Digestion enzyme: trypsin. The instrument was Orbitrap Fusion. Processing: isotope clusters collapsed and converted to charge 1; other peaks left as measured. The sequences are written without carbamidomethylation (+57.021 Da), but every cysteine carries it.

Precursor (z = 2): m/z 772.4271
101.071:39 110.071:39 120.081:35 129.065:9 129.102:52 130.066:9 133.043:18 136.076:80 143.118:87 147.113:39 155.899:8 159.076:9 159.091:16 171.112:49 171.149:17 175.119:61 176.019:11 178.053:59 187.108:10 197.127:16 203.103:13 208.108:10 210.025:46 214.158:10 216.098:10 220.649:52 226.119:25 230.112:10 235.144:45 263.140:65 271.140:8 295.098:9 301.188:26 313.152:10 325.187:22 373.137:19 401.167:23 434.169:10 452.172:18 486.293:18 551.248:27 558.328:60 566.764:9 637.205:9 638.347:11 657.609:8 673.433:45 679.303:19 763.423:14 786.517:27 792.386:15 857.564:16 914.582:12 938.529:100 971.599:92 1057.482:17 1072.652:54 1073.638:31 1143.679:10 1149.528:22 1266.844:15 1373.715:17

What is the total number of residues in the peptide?
The peptide is 16 residues long.

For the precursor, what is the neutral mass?
Multiplying (m/z − 1.00728) by 2 gives a neutral mass of 1542.840 Da.

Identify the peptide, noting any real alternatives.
{"AVDDATGGAISAVLKR": "very strong, 99%"}

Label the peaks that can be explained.
- y10+, 971.60
- a2+, 143.12
- y1+, 175.12
- y11+, 1072.65
- b2+, 171.11
- y6+, 673.43
- y7+, 786.52
- b4+, 401.17
- y14+, 1373.72
- y8+, 857.56
- precursor-H2O++, 763.42
- y9+, 914.58
- int TGG, 216.10
- y12+, 1143.68
- int ATG, 230.11

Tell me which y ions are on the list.
y1, y6, y7, y8, y9, y10, y11, y12 and y14.

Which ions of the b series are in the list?
b2 and b4.

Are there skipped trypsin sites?
1 missed: after K15.

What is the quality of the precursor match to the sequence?
Theoretical m/z = 772.4256, thus error = +2.0 ppm.